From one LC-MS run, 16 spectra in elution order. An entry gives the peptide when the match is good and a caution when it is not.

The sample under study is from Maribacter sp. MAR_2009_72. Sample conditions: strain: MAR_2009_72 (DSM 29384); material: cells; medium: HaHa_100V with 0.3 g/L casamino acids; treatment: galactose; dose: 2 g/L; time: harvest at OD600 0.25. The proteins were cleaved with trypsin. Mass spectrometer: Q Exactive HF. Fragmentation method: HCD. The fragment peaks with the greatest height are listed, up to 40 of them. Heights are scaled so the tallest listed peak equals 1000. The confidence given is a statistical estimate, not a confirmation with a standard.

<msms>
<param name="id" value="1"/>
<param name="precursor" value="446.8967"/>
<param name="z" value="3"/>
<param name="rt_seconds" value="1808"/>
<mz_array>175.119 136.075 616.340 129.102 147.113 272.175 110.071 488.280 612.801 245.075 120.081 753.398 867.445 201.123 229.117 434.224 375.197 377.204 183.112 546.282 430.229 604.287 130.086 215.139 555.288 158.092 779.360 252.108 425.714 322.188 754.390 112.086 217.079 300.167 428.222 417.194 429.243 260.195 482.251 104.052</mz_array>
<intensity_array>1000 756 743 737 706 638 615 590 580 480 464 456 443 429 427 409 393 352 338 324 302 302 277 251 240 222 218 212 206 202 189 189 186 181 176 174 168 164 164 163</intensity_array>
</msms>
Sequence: LDEINHQLAER at M+1 - 99%
Bonds covered: 8 of 10
Fragment assignments: [(175.119, "y1+"), (375.197, "y3+"), (488.280, "y4+"), (616.340, "y5+"), (753.398, "y6+"), (377.204, "y6++"), (867.445, "y7+"), (434.224, "y7++"), (555.288, "y9++"), (612.801, "y10++"), (229.117, "b2+"), (482.251, "b8++"), (158.092, "y1-NH3+"), (546.282, "y9-H2O++"), (604.287, "y10-NH3++"), (417.194, "b7-NH3++"), (201.123, "a2+"), (245.075, "internal DE"), (252.108, "internal NH"), (110.071, "imm H"), (112.086, "imm R-NH3")]

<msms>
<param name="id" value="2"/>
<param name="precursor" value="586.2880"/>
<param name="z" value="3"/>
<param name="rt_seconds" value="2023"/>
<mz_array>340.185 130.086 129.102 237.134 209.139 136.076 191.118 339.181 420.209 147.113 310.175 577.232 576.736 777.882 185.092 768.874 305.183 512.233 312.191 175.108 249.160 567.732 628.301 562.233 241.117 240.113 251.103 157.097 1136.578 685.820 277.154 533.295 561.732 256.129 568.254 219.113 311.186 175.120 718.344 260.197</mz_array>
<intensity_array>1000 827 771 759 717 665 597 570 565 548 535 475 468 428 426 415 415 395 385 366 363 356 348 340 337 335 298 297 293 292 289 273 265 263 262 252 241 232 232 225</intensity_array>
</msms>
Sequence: TTAIDHGDHYILN[Deamidated]GTK - 90%
Bonds covered: 7 of 15
Fragment assignments: [(147.113, "y1+"), (305.183, "y3+"), (420.209, "y4+"), (533.295, "y5+"), (628.301, "y11++"), (685.820, "y12++"), (777.882, "y14++"), (129.102, "y1-H2O+"), (130.086, "y1-NH3+"), (768.874, "y14-H2O++"), (185.092, "b2-H2O+"), (256.129, "b3-H2O+"), (175.108, "a2+"), (136.076, "imm Y")]

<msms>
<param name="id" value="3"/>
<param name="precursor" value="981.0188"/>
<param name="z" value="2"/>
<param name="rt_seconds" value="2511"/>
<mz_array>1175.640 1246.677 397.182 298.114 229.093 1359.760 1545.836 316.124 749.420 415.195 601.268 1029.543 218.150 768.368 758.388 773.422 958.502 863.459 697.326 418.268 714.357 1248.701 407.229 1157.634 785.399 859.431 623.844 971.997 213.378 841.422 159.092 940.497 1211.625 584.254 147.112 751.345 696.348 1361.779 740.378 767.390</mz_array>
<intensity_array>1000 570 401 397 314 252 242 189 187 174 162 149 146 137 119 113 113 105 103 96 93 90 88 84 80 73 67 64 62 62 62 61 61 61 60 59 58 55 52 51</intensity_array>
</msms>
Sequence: NNSVWLAPSKNPYATVAK at M+1 - 99%
Bonds covered: 11 of 17
Fragment assignments: [(147.112, "y1+"), (218.150, "y2+"), (418.268, "y4+"), (749.420, "y7+"), (863.459, "y8+"), (1175.640, "y11+"), (1246.677, "y12+"), (623.844, "y12++"), (1359.760, "y13+"), (1545.836, "y14+"), (773.422, "y14++"), (229.093, "b2+"), (316.124, "b3+"), (415.195, "b4+"), (601.268, "b5+"), (714.357, "b6+"), (785.399, "b7+"), (1211.625, "b11+"), (1157.634, "y11-H2O+"), (298.114, "b3-H2O+"), (397.182, "b4-H2O+"), (584.254, "b5-NH3+"), (696.348, "b6-H2O+"), (697.326, "b6-NH3+"), (767.390, "b7-H2O+"), (768.368, "b7-NH3+"), (971.997, "prec-NH3++"), (159.092, "imm W")]

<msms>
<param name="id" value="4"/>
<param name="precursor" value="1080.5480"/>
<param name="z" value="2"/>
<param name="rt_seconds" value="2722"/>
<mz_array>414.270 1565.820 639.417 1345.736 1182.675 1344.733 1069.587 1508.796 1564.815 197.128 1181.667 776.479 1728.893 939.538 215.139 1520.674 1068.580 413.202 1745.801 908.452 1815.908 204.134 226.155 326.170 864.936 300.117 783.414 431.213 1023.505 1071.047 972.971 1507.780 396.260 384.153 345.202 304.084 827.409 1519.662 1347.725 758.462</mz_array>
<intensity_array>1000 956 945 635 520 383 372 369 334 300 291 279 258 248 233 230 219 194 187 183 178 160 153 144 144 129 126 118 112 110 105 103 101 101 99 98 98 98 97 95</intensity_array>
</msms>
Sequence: LTESYGYYIEYHPKPLGK at M+2 - 99%
Bonds covered: 12 of 17
Fragment assignments: [(204.134, "y2+"), (414.270, "y4+"), (639.417, "y6+"), (776.479, "y7+"), (939.538, "y8+"), (1068.580, "y9+"), (1181.667, "y10+"), (1344.733, "y11+"), (1507.780, "y12+"), (1564.815, "y13+"), (215.139, "b2+"), (431.213, "b4+"), (1519.662, "b12+"), (396.260, "y4-H2O+"), (197.128, "b2-H2O+"), (326.170, "b3-H2O+"), (413.202, "b4-H2O+"), (226.155, "internal PK"), (384.153, "internal YGY"), (1069.587, "y9+ M+1"), (1182.675, "y10+ M+1"), (1345.736, "y11+ M+1"), (1508.796, "y12+ M+1"), (1520.674, "b12+ M+1"), (1565.820, "y13+ M+1")]

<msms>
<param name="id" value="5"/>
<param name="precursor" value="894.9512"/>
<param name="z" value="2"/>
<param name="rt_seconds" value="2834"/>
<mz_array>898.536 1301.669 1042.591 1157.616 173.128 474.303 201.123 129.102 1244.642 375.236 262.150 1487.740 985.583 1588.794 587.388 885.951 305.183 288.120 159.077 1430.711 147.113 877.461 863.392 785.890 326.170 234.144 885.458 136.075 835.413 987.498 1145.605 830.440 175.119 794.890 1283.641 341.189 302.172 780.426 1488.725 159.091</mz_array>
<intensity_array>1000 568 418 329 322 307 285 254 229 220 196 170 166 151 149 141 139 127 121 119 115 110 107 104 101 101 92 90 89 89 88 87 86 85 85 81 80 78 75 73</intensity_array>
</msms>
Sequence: TVTGEGSDGSPAE[Methyl]IVISR - 85%; else none of these - 15%
Bonds covered: 13 of 17
Fragment assignments: [(175.119, "y1+"), (262.150, "y2+"), (375.236, "y3+"), (474.303, "y4+"), (587.388, "y5+"), (898.536, "y8+"), (1042.591, "y10+"), (1157.616, "y11+"), (1244.642, "y12+"), (1301.669, "y13+"), (1430.711, "y14+"), (1487.740, "y15+"), (1588.794, "y16+"), (794.890, "y16++"), (201.123, "b2+"), (302.172, "b3+"), (785.890, "y16-H2O++"), (173.128, "a2+"), (885.951, "prec-H2O++"), (159.077, "internal TG"), (288.120, "internal TGE")]

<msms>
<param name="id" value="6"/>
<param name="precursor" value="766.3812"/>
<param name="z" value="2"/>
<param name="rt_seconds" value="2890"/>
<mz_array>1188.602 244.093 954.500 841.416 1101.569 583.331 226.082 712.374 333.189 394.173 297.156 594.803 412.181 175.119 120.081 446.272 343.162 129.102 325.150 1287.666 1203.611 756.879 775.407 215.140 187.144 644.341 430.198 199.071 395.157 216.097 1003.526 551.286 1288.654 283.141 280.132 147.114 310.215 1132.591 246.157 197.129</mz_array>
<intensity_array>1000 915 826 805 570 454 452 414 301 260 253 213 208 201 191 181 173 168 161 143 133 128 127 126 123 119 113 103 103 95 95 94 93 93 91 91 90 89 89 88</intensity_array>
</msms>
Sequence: ENVSFLEEHLSAR at M+1 - 99%
Bonds covered: 11 of 12
Fragment assignments: [(175.119, "y1+"), (246.157, "y2+"), (333.189, "y3+"), (446.272, "y4+"), (583.331, "y5+"), (712.374, "y6+"), (841.416, "y7+"), (954.500, "y8+"), (1101.569, "y9+"), (551.286, "y9++"), (1188.602, "y10+"), (594.803, "y10++"), (1287.666, "y11+"), (644.341, "y11++"), (244.093, "b2+"), (343.162, "b3+"), (430.198, "b4+"), (226.082, "b2-H2O+"), (325.150, "b3-H2O+"), (412.181, "b4-H2O+"), (216.097, "a2+"), (756.879, "prec-H2O++"), (120.081, "imm F")]

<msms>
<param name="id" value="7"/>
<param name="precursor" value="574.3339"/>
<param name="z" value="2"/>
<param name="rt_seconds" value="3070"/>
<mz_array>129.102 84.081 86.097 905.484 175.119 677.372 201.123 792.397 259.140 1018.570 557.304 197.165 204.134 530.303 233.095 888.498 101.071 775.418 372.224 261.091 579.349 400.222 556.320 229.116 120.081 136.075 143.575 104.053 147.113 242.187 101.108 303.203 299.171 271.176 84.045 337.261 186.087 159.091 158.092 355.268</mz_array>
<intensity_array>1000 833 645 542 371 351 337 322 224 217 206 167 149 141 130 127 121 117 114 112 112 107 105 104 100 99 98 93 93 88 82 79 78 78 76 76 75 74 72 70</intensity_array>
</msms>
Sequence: KLIDFLQNR at M+1 - 99%
Bonds covered: 6 of 8 | From protein: Ribosomal subunit interface protein (raiA, A0A223V7V3)
Fragment assignments: [(175.119, "y1+"), (530.303, "y4+"), (677.372, "y5+"), (792.397, "y6+"), (905.484, "y7+"), (1018.570, "y8+"), (242.187, "b2+"), (355.268, "b3+"), (158.092, "y1-NH3+"), (337.261, "b3-H2O+"), (101.108, "a1+"), (84.045, "imm Q-NH3"), (84.081, "imm K-NH3"), (86.097, "imm L/I"), (101.071, "imm Q"), (120.081, "imm F")]

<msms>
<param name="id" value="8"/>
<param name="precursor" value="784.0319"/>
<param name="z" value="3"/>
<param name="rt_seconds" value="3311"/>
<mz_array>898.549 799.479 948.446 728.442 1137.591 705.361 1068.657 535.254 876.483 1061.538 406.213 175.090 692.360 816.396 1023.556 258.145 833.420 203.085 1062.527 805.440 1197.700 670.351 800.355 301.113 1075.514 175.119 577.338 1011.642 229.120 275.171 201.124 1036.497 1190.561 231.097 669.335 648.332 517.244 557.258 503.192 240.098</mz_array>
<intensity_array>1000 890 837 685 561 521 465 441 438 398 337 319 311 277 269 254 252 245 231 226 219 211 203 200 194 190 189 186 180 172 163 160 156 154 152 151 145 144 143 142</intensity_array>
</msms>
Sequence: AMADNPSLTEEQIDQGIEMQK at M+2 - 98%
Bonds covered: 10 of 20
Fragment assignments: [(275.171, "y2+"), (406.213, "y3+"), (535.254, "y4+"), (705.361, "y6+"), (833.420, "y7+"), (948.446, "y8+"), (1061.538, "y9+"), (203.085, "b2+"), (503.192, "b5+"), (800.355, "b8+"), (258.145, "y2-NH3+"), (517.244, "y4-H2O+"), (816.396, "y7-NH3+"), (175.090, "a2+"), (301.113, "internal ADN")]

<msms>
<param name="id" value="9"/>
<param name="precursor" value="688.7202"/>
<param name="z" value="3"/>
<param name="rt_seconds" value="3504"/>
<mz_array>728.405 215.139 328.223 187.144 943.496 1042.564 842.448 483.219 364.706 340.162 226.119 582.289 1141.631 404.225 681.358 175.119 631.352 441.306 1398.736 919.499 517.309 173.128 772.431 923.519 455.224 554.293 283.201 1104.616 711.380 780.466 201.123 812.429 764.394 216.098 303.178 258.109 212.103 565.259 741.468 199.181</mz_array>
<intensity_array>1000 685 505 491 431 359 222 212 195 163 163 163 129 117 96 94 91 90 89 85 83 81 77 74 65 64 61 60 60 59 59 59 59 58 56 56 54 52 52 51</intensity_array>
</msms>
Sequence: TLLLPQNE[Methyl]VVTNPNLTQR - 90%
Bonds covered: 15 of 17
Fragment assignments: [(175.119, "y1+"), (303.178, "y2+"), (404.225, "y3+"), (517.309, "y4+"), (631.352, "y5+"), (728.405, "y6+"), (364.706, "y6++"), (842.448, "y7+"), (943.496, "y8+"), (1042.564, "y9+"), (1141.631, "y10+"), (1398.736, "y12+"), (812.429, "y14++"), (215.139, "b2+"), (328.223, "b3+"), (441.306, "b4+"), (780.466, "b7+"), (923.519, "b8+"), (711.380, "y6-NH3+"), (187.144, "a2+"), (173.128, "internal VT-CO"), (201.123, "internal VT"), (212.103, "internal NP"), (216.098, "internal TN"), (226.119, "internal PQ"), (258.109, "internal NE[Methyl]"), (340.162, "internal PQN"), (483.219, "internal PQNE[Methyl]"), (554.293, "internal PNLTQ"), (582.289, "internal PQNE[Methyl]V"), (681.358, "internal PQNE[Methyl]VV")]

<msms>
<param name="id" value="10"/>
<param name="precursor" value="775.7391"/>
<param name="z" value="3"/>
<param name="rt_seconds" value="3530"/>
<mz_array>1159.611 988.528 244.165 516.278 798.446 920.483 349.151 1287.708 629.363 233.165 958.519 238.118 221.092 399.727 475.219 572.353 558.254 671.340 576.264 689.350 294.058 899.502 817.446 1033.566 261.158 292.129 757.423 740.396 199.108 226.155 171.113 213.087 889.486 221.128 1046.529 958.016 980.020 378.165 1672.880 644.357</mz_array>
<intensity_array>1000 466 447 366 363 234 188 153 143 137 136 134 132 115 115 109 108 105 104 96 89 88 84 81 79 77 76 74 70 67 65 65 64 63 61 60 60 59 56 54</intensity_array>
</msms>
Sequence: YGQPTFETLKPYTPEGLNLR at M+1 - 90%
Bonds covered: 8 of 19
Fragment assignments: [(572.353, "y5+"), (798.446, "y7+"), (399.727, "y7++"), (899.502, "y8+"), (1159.611, "y10+"), (1287.708, "y11+"), (644.357, "y11++"), (889.486, "y15++"), (988.528, "y17++"), (221.092, "b2+"), (349.151, "b3+"), (980.020, "y17-NH3++"), (171.113, "internal GL"), (199.108, "internal PT"), (226.155, "internal KP"), (378.165, "internal TFE"), (475.219, "internal PTFE"), (576.264, "internal PTFET"), (689.350, "internal PTFETL")]

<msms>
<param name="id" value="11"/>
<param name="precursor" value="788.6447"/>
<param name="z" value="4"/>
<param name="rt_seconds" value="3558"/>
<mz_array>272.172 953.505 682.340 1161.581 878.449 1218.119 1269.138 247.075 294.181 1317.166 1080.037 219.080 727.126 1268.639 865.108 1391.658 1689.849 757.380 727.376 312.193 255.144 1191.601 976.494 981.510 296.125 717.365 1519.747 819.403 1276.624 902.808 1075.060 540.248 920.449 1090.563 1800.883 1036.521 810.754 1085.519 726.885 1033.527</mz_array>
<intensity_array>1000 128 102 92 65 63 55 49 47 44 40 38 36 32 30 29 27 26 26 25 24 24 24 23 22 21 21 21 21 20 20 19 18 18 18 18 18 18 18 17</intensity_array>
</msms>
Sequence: MDPTLYNQVQGLKDNEITHPVLEQDPR at M+1 - 65%; else MDPTLYNQVQGLKDN[Deamidated]EITHPVLEQDPR - 20%; else none of these - 15%
Fragment assignments, assuming the first: [(272.172, "y2+"), (757.380, "y6+"), (953.505, "y8+"), (1090.563, "y9+"), (1191.601, "y10+"), (717.365, "y12++"), (810.754, "y21+++"), (865.108, "y22+++"), (902.808, "y23+++"), (247.075, "b2+"), (255.144, "y2-NH3+"), (1036.521, "y18-NH3++"), (540.248, "b5-H2O+"), (219.080, "a2+"), (294.181, "internal PTL-H2O"), (312.193, "internal PTL"), (682.340, "internal PVLEQD")]

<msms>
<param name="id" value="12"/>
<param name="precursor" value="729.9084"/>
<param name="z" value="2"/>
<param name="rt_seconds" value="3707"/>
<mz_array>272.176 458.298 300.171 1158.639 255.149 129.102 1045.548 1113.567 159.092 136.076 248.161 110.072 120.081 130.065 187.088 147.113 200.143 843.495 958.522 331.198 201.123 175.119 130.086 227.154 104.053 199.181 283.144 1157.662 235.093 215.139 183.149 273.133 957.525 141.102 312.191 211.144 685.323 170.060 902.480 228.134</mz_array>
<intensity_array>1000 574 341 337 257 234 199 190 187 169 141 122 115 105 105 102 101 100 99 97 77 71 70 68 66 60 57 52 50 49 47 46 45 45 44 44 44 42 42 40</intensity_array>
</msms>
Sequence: WILSDGNTLPITK at M+1 - 99%
Bonds covered: 7 of 12
Fragment assignments: [(147.113, "y1+"), (248.161, "y2+"), (458.298, "y4+"), (843.495, "y8+"), (958.522, "y9+"), (1045.548, "y10+"), (1158.639, "y11+"), (300.171, "b2+"), (129.102, "y1-H2O+"), (130.086, "y1-NH3+"), (272.176, "a2+"), (183.149, "internal LP-CO"), (201.123, "internal LS"), (211.144, "internal LP"), (215.139, "internal TL"), (312.191, "internal TLP"), (159.092, "imm W")]

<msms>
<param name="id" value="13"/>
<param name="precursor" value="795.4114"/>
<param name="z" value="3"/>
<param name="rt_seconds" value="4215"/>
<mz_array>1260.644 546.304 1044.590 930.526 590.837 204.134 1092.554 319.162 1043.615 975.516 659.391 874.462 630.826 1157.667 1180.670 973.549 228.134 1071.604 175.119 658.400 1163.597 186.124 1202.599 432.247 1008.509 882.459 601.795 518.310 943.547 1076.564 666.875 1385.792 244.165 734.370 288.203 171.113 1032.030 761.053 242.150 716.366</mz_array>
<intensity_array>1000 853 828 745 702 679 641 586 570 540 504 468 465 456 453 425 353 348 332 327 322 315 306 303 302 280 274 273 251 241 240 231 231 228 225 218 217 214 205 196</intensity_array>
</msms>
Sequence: VGFESTLIQM[Oxidation]PSTTSEQELLR at M+2 - 90%
Bonds covered: 8 of 20
Fragment assignments: [(175.119, "y1+"), (288.203, "y2+"), (874.462, "y7+"), (1076.564, "y9+"), (1163.597, "y10+"), (1260.644, "y11+"), (630.826, "y11++"), (734.370, "b7+"), (975.516, "b9+"), (716.366, "b7-H2O+")]

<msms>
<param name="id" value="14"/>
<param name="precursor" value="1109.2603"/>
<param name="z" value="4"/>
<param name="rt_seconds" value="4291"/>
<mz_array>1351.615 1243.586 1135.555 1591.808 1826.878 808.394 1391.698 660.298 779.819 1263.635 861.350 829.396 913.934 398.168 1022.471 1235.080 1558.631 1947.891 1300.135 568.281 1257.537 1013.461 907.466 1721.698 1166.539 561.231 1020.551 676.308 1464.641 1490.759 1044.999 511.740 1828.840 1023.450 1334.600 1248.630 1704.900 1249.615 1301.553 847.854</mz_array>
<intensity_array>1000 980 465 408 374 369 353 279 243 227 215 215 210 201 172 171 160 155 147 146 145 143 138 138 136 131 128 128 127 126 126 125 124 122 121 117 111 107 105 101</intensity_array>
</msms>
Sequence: WAYDYSKVDEN[Deamidated]GEYILPGQDYVPQHIPLQQDEEELNH at M+1 - 90%
Bonds covered: 10 of 36
Fragment assignments: [(1351.615, "y11+"), (676.308, "y11++"), (1826.878, "y15+"), (913.934, "y15++"), (1044.999, "y17++"), (1166.539, "y19++"), (1243.586, "y21++"), (829.396, "y21+++"), (1300.135, "y22++"), (1013.461, "b8+"), (1257.537, "b10+"), (1558.631, "b13+"), (779.819, "b13++"), (1721.698, "b14+"), (861.350, "b14++"), (1947.891, "b16+"), (1334.600, "y11-NH3+"), (1235.080, "y21-NH3++"), (398.168, "internal PGQD"), (561.231, "internal PGQDY"), (660.298, "internal PGQDYV")]

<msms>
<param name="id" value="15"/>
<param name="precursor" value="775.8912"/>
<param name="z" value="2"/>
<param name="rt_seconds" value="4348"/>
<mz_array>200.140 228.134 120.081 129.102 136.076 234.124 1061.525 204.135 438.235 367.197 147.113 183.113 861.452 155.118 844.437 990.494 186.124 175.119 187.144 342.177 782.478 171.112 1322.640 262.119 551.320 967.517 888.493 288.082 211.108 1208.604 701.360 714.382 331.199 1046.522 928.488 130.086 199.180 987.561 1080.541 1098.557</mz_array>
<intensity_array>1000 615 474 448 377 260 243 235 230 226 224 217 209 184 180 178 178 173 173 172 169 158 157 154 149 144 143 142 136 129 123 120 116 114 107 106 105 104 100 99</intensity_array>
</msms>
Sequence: NLNFAEFYLAYGK at M+1 - 99%
Bonds covered: 11 of 12
Fragment assignments: [(147.113, "y1+"), (204.135, "y2+"), (367.197, "y3+"), (438.235, "y4+"), (551.320, "y5+"), (714.382, "y6+"), (861.452, "y7+"), (990.494, "y8+"), (1061.525, "y9+"), (1208.604, "y10+"), (1322.640, "y11+"), (228.134, "b2+"), (342.177, "b3+"), (129.102, "y1-H2O+"), (130.086, "y1-NH3+"), (186.124, "y2-H2O+"), (211.108, "b2-NH3+"), (200.140, "a2+"), (234.124, "internal NF-CO"), (262.119, "internal NF"), (120.081, "imm F"), (136.076, "imm Y")]

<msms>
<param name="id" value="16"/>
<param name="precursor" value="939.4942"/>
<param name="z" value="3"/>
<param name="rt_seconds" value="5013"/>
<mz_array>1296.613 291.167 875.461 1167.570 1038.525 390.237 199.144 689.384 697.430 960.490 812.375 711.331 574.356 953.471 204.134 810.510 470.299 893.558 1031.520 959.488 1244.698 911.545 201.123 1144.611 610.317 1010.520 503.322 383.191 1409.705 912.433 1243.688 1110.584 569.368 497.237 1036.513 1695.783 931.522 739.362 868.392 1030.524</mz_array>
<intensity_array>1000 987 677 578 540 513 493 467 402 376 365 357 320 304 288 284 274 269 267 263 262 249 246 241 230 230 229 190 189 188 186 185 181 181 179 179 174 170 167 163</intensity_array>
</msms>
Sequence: VVVTGLGALTPIGN[Deamidated]NIEEYWDALVSGK - 50%; else VVVTGLGALTPIGNN[Deamidated]IEEYWDALVSGK - 45%
Fragment assignments, assuming the first: [(204.134, "y2+"), (291.167, "y3+"), (390.237, "y4+"), (503.322, "y5+"), (574.356, "y6+"), (689.384, "y7+"), (875.461, "y8+"), (1038.525, "y9+"), (1167.570, "y10+"), (1296.613, "y11+"), (1409.705, "y12+"), (1695.783, "y15+"), (953.471, "y17++"), (199.144, "b2+"), (569.368, "b6+"), (697.430, "b8+"), (810.510, "b9+"), (911.545, "b10+"), (893.558, "b10-H2O+"), (201.123, "internal VT"), (383.191, "internal PIGN[Deamidated]"), (497.237, "internal PIGN[Deamidated]N"), (610.317, "internal PIGN[Deamidated]NI")]